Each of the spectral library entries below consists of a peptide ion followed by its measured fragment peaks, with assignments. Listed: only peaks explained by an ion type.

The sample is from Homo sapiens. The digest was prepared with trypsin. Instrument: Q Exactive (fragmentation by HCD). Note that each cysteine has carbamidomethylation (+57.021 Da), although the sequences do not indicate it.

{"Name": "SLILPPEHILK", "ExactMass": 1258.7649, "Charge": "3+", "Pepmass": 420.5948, "masses": [102.055, 110.072, 129.102, 130.086, 147.113, 173.128, 183.113, 187.143, 201.123, 417.247, 461.214, 510.339, 736.431, 833.486], "heights": [9, 24, 48, 17, 33, 100, 4, 2, 37, 5, 2, 3, 15, 4], "annotation": ["E immonium", "H immonium", "y1-H2O", "y1-NH3", "y1", "a2", "b2-H2O", "y3²⁺", "b2", "y7²⁺", "int. PPEH", "y4", "y6", "y7"]}
Chance of being right: 99%

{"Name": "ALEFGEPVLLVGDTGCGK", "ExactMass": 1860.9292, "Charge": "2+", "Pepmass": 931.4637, "masses": [129.102, 130.086, 133.042, 147.113, 157.133, 185.128, 186.123, 187.107, 204.135, 310.212, 314.170, 334.139, 364.162, 421.185, 423.294, 522.235, 637.261, 694.280, 793.345, 906.435, 1019.512, 1215.642, 1344.664, 1401.696], "heights": [65, 22, 21, 54, 62, 88, 79, 10, 9, 37, 30, 25, 11, 10, 26, 53, 30, 76, 50, 35, 32, 100, 10, 20], "annotation": ["y1-H2O", "y1-NH3", "C(cam) immonium", "y1", "a2", "b2", "y2-H2O", "y2-NH3", "y2", "int. PVL", "b3", "int. EFG", "y3", "y4", "int. PVLL", "y5", "y6", "y7", "y8", "y9", "y10", "y12", "y13", "y14"]}
Chance of being right: 90%

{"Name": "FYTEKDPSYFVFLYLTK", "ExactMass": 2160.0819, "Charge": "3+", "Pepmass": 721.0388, "masses": [248.161, 254.149, 283.144, 311.138, 360.230, 361.246, 394.214, 412.185, 424.221, 474.220, 495.227, 524.309, 637.392, 766.337, 784.473, 883.529, 950.428, 968.436, 1030.606, 1131.501, 1278.571, 1279.576, 1377.743], "heights": [49, 7, 100, 29, 8, 30, 7, 7, 25, 28, 6, 41, 25, 7, 54, 30, 20, 22, 12, 18, 6, 7, 6], "annotation": ["y2", "y4-NH3²⁺", "a2", "b2", "int. VFL", "y3", "int. FVF", "b3", "int. FLY", "int. TEKD", "int. PSYF", "y4", "y5", "b6-H2O", "y6", "y7", "b8-H2O", "b8", "y8", "b9", "b10", "b10 isotope", "y11"]}
Chance of being right: 99%

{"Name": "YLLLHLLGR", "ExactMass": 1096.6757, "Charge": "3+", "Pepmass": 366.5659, "masses": [86.097, 110.072, 136.075, 158.093, 175.119, 199.180, 223.155, 227.177, 232.140, 249.160, 251.150, 298.188, 345.225, 364.234, 458.306, 595.365, 708.449], "heights": [100, 24, 48, 4, 21, 10, 2, 3, 3, 4, 14, 16, 5, 10, 10, 5, 4], "annotation": ["L/I immonium", "H immonium", "Y immonium", "y1-NH3", "y1", "int. LL-CO", "int. LH-CO", "int. LL", "y2", "a2", "int. LH", "y5²⁺", "y3", "int. LLH", "y4", "y5", "y6"]}
Chance of being right: 99%

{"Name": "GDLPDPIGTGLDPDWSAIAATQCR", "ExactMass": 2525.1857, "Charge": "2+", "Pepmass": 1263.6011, "masses": [175.119, 183.149, 185.093, 211.143, 213.087, 268.165, 286.140, 310.143, 318.123, 326.170, 383.195, 423.222, 463.207, 564.252, 635.294, 706.333, 819.416, 866.431, 890.452, 977.480, 1163.555, 1375.642, 1490.658, 1660.789, 1818.836, 1820.888], "heights": [7, 11, 3, 4, 16, 5, 12, 4, 4, 5, 6, 6, 4, 7, 12, 23, 7, 13, 4, 7, 30, 100, 7, 13, 33, 4], "annotation": ["y1", "int. LP-CO", "int. PD-CO", "int. LP", "int. PD", "int. PIG", "b3", "int. PDP", "y2-NH3", "int. DLP", "b4", "int. LPDP", "y3", "y4", "y5", "y6", "y7", "b9", "y8", "y9", "y10", "y12", "y13", "y15", "y17", "b18"]}
Chance of being right: 99%

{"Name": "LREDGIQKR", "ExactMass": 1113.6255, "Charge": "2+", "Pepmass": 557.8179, "masses": [84.045, 84.081, 86.097, 101.071, 101.108, 102.055, 112.087, 157.109, 158.092, 175.119, 253.165, 270.193, 286.187, 303.214, 492.762, 514.261, 549.313, 601.378, 684.369, 716.396, 812.431, 845.443, 940.523, 984.524], "heights": [24, 86, 66, 34, 4, 12, 16, 4, 14, 100, 21, 4, 4, 7, 8, 29, 33, 33, 10, 9, 13, 20, 18, 4], "annotation": ["E-H2O immonium", "K-NH3 immonium", "L/I immonium", "Q immonium", "K immonium", "E immonium", "R-NH3 immonium", "y1-H2O", "y1-NH3", "y1", "b2-NH3", "b2", "y2-NH3", "y2", "y8-NH3²⁺", "b4", "precursor-NH3²⁺", "y5", "b6", "y6", "b7", "y7", "b8", "y8-NH3"]}
Chance of being right: 99%